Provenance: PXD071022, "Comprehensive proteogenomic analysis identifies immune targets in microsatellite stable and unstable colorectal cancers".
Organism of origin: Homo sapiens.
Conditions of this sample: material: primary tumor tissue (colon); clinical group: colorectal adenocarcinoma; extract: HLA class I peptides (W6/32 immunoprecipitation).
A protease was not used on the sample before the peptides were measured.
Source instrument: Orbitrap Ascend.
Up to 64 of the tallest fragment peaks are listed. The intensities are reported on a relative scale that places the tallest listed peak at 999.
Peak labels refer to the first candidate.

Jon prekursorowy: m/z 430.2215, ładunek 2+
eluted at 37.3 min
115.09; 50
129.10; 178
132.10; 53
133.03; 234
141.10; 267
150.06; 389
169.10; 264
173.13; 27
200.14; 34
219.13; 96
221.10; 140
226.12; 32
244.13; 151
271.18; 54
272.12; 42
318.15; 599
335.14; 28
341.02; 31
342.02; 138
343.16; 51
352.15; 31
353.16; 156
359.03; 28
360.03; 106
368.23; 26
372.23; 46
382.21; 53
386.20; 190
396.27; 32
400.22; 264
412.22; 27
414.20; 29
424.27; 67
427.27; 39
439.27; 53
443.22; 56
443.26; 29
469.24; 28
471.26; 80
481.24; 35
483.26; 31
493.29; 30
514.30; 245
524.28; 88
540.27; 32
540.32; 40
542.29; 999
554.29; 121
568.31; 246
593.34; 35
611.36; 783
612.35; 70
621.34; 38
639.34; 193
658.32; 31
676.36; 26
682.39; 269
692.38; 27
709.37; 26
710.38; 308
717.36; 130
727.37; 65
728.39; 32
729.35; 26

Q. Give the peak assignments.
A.
150.06 y1
221.10 y2
318.15 y3
717.36 y7
271.18 b3
386.20 b4
443.22 b5
542.29 b6
639.34 b7
710.38 b8
524.28 b6-18
621.34 b7-18
692.38 b8-18
115.09 a2
514.30 a6
682.39 a8
141.10 int. PA-28
169.10 int. PA
200.14 int. AK
244.13 int. KD
272.12 int. DGV
400.22 int. KDGV

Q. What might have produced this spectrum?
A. AAKDGVPAM
ID confidence: very high

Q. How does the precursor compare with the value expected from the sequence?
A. Against the calculated m/z of 430.2207, the error is +1.8 ppm.

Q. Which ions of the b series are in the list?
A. b3, b4, b5, b6, b7 and b8.